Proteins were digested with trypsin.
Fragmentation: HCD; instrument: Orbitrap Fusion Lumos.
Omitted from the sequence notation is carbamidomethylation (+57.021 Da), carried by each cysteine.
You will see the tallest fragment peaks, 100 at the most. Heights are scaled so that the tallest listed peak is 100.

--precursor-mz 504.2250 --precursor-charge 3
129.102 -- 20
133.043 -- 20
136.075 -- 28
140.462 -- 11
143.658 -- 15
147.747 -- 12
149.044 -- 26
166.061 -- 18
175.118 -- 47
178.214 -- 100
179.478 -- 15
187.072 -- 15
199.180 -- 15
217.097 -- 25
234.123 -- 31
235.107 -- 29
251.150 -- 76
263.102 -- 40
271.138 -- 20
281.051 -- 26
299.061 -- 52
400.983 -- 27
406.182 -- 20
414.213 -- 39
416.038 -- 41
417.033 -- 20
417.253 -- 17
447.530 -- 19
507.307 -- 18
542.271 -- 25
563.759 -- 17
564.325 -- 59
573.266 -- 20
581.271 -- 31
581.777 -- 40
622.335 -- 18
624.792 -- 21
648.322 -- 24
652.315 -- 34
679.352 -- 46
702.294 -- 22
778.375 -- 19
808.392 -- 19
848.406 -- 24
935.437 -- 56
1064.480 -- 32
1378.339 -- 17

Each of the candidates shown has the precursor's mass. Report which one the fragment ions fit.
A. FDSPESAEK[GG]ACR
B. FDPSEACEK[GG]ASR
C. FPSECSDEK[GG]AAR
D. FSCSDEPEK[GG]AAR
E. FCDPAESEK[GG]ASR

FDSPESAEK[GG]ACR, option A.

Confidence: 99%
Interpreted peaks: C(cam) immonium 133.043 | y1 175.118 | a2 235.107 | b2 263.102 | y3 406.182 | y9²⁺ 581.271 | y9²⁺ isotope 581.777 | y10²⁺ 624.792 | y4 648.322 | y6 848.406 | y7 935.437 | y8 1064.480